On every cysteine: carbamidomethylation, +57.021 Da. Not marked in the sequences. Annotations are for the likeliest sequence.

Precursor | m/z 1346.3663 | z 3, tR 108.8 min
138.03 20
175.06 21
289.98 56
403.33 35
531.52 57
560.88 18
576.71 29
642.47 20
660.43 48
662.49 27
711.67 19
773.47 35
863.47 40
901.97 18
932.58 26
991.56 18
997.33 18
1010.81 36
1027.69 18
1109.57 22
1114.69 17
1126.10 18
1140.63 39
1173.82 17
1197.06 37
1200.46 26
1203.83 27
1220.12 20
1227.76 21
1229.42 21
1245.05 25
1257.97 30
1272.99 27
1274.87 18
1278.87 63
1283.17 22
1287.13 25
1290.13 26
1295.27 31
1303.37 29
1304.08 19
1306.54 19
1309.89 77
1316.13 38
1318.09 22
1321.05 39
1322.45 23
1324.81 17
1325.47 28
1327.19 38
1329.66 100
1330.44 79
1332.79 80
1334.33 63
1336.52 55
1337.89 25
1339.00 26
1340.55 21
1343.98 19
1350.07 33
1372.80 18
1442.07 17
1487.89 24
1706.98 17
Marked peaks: y(1) +R 175.06; y(2) +D 289.98; y(3) +I 403.33; y(4) +Q 531.52; y(5) +E 660.43; y(6) +L 773.47; b(11) 1109.57; b(20)++ 991.56; y(5)-H2O 642.47; b(17)-H2O 1706.98; b(28)-H2O++ 1324.81; precursor-H2O+++ 1340.55
Peptide: MSQAVAHGDLVFLAGQVAADVVGTGVTAQTQQILEQIDR
P(correct): 90%
Molecular formula: C174H286N50O58S
Error: +2.1 ppm
Intensity explained: 18%
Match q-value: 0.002
Protein: RidA family protein (KEC54_22610, A0A2N9AL20)
Position in protein: 12-50
Neutral mass: 4036.077 Da

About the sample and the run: The analysed material came from Methylorubrum extorquens PA1. Recorded for this sample: strain: PA1; material: bacterial cells; setting: in planta (Arabidopsis thaliana phyllosphere). Proteins were proteolysed with trypsin. Spectra were recorded on Orbitrap Fusion using HCD fragmentation. Fragment m/z values are accurate only to about 0.5.